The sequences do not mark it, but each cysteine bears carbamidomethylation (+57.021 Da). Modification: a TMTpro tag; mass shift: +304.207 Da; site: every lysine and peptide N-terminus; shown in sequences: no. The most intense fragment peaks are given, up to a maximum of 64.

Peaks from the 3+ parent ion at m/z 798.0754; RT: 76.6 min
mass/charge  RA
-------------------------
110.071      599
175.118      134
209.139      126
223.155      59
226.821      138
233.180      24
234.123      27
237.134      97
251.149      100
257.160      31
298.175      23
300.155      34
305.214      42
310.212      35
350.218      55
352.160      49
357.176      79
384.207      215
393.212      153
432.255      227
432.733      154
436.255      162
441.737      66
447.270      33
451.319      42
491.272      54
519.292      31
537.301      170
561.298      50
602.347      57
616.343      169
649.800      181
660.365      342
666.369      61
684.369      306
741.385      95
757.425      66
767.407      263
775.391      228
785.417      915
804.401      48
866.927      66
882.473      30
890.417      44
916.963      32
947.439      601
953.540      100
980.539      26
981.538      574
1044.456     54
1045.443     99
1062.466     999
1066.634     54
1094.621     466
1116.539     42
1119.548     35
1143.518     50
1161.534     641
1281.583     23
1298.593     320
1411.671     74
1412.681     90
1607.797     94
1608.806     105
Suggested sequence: MTFTPVLHVN[Deamidated]GDDVESAVR (99%)
Modified residues: deamidation on N10 | Error: -0.9 ppm | Organism: Bdellovibrio bacteriovorus | Neutral mass: 2391.204 Da | Order not shown by the fragments: S16-V18
Fragment matches: 110.071 -> Imm-H, 175.118 -> y_1, 209.139 -> HV-CO internal, 223.155 -> LH-CO internal, 237.134 -> HV internal, 251.149 -> LH internal, 257.160 -> y_2-NH3, 298.175 -> TPV internal, 305.214 -> cleaved tag, 310.212 -> PVL internal, 350.218 -> VLH internal, 352.160 -> HVN[Deamidated] internal, 432.255 -> y_4, 436.255 -> b_1, 447.270 -> PVLH internal, 519.292 -> b_2-H2O, 537.301 -> b_2, 561.298 -> y_5, 616.343 -> b_8^2+, 649.800 -> y_12^2+, 660.365 -> y_6, 684.369 -> b_3, 757.425 -> a_4, 767.407 -> b_4-H2O, 775.391 -> y_7, 785.417 -> b_4, 804.401 -> y_15^2+, 866.927 -> b_13^2+, 882.473 -> b_5, 890.417 -> y_8, 947.439 -> y_9, 953.540 -> a_6, 981.538 -> b_6, 1044.456 -> y_10-H2O, 1045.443 -> y_10-NH3, 1062.466 -> y_10, 1094.621 -> b_7, 1143.518 -> y_11-H2O, 1161.534 -> y_11, 1298.593 -> y_12, 1411.671 -> y_13, 1412.681 -> y_13 isotope, 1607.797 -> y_15, 1608.806 -> y_15 isotope

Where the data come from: Proteins were digested with trypsin. Data acquired on Orbitrap Fusion Lumos.